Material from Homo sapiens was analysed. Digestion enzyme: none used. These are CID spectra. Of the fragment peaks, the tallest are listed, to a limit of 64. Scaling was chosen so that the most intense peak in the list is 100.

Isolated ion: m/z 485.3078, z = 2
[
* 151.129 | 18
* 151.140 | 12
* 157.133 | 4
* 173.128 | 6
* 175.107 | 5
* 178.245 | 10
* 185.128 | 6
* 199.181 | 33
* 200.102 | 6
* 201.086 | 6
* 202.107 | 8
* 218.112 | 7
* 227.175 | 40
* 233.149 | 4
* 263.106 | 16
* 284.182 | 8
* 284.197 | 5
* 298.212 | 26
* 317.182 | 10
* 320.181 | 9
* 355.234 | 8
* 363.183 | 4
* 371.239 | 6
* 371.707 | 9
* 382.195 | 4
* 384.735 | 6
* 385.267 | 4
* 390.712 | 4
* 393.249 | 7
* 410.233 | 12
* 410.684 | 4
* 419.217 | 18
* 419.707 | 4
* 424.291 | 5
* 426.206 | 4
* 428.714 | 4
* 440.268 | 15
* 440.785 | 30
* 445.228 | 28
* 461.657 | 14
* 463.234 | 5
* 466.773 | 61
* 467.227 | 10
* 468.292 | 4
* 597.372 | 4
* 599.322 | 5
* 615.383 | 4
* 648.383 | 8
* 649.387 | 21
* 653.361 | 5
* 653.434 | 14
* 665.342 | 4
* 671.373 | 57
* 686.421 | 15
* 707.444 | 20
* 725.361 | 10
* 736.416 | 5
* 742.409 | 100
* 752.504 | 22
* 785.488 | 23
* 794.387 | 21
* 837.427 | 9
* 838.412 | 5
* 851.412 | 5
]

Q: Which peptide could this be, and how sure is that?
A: ALVAKGLVQA
Conf.: near certain
Close rivals: nothing close

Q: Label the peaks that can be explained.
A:
- 157.133: a2
- 185.128: b2
- 200.102: y2-H2O
- 201.086: y2-NH3
- 218.112: y2
- 284.197: b3
- 317.182: y3
- 355.234: b4
- 384.735: y8-NH3++
- 393.249: y8++
- 440.785: b9++
- 615.383: y6
- 653.434: b7
- 686.421: y7
- 752.504: b8
- 785.488: y8

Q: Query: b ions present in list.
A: b2, b3, b4, b7, b8 and b9.